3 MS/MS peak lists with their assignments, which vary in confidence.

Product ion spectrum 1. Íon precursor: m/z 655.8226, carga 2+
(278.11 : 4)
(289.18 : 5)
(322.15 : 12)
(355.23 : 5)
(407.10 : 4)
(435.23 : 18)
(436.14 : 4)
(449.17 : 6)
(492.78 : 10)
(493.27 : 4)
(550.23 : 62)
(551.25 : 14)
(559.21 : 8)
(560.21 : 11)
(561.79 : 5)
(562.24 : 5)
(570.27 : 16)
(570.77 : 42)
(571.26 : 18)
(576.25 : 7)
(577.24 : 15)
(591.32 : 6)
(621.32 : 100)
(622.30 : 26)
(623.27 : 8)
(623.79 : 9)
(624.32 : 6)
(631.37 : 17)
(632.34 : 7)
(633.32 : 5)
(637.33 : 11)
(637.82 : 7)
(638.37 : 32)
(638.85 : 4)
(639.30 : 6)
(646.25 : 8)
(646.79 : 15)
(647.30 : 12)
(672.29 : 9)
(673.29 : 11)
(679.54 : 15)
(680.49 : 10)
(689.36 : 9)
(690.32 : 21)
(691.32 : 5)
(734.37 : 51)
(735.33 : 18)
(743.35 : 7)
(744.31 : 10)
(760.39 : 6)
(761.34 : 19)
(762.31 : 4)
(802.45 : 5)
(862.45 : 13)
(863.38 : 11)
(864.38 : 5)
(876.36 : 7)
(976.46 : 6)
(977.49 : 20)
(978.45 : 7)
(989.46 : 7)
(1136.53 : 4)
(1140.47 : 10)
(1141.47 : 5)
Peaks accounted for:
y_2 322.15
y_3 435.23
y_4 550.23
y_5 621.32
y_6 734.37
y_7 862.45
y_8 977.49
y_9 1140.47
y_9^2 570.77
b_4 449.17
b_5 577.24
b_6 690.32
b_7 761.34
b_8 876.36
b_9 989.46
b_10 1136.53
b_5-18 559.21
b_5-17 560.21
b_6-18 672.29
b_6-17 673.29
b_7-18 743.35
b_7-17 744.31
precursor-18^2 646.79
y_3 isotope 436.14
y_4 isotope 551.25
y_5 isotope 622.30
b_6 isotope 691.32
y_6 isotope 735.33
b_7 isotope 762.31
y_8 isotope 978.45
y_9 isotope 1141.47
Suggested sequence: VAYN(+0.98)QIADIM(+15.99)R - 90%; or VAYNQ(+0.98)IADIM(+15.99)R - 5%
Positional isomers that this scan does not fully resolve.
Order not shown by the fragments: V1-A2

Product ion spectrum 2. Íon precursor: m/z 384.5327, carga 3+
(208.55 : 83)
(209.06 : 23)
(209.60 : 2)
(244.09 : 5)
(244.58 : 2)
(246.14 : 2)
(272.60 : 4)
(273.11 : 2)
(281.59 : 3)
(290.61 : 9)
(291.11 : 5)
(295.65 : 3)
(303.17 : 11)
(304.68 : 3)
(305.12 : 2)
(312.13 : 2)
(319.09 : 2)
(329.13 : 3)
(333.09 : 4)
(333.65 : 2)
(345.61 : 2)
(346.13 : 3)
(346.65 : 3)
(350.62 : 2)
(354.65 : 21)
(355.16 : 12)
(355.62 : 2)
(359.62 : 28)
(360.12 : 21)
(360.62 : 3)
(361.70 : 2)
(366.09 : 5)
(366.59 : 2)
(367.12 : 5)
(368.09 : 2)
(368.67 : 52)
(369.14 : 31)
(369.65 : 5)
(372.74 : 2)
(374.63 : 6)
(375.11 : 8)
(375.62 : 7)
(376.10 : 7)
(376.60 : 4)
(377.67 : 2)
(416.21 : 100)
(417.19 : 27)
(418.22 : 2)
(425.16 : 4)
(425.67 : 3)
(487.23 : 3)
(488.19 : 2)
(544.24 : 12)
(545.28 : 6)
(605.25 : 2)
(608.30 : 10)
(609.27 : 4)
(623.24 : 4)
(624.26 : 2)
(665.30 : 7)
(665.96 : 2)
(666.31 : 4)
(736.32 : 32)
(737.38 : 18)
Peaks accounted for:
y_2 303.17
y_3 416.21
y_3^2 208.55
b_2 244.09
b_6^2 368.67
b_6-17^2 or b_6-18^2 359.62
y_3 isotope 417.19
Suggested sequence: ENFKSEIQR with an M+1 precursor - 35%; or none of these - 65%

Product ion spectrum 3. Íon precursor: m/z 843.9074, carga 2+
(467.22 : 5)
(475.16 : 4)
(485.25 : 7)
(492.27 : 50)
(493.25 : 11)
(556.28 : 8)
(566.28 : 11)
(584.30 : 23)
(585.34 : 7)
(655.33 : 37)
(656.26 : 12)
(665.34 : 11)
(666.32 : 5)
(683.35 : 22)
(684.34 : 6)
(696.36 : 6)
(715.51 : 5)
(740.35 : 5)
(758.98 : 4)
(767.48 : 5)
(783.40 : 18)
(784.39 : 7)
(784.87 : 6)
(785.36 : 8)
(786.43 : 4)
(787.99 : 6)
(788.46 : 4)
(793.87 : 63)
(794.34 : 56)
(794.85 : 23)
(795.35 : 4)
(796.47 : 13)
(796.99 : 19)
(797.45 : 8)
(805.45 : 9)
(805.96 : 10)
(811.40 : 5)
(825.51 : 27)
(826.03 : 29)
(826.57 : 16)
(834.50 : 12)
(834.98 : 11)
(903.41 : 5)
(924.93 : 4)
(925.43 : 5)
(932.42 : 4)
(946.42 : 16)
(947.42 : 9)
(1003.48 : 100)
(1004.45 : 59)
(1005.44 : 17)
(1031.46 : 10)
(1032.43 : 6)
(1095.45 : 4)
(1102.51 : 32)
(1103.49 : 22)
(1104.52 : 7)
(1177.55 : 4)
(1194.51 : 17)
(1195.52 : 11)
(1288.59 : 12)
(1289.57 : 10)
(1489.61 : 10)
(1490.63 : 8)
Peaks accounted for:
y_4 492.27
y_5 655.33
y_6 783.40
y_7 946.42
y_8 1003.48
y_9 1102.51
y_10 1288.59
y_13 1489.61
y_14^2 793.87
b_6 584.30
b_7 683.35
b_8 740.35
b_9 903.41
b_10 1031.46
b_11 1194.51
y_4-17 475.16
y_14-18^2 784.87
b_6-18 566.28
b_7-18 665.34
b_11-17 1177.55
a_6 556.28
precursor-18^2 834.50
y_4 isotope 493.25
b_6 isotope 585.34
y_5 isotope 656.26
b_7-18 isotope 666.32
b_7 isotope 684.34
y_6 isotope 784.39
y_7 isotope 947.42
y_8 isotope 1004.45
b_10 isotope 1032.43
y_9 isotope 1103.49
b_11 isotope 1195.52
y_10 isotope 1289.57
y_13 isotope 1490.63
Suggested sequence: VPGGSWVGYQYPGYR with an M+1 precursor - 99%
Order not shown by the fragments: G3-S5, P12-R15

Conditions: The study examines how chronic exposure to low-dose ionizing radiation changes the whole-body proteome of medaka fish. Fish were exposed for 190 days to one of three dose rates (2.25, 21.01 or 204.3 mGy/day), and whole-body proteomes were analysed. Protease used: trypsin. The fragment scans are low resolution (about ±0.5 m/z).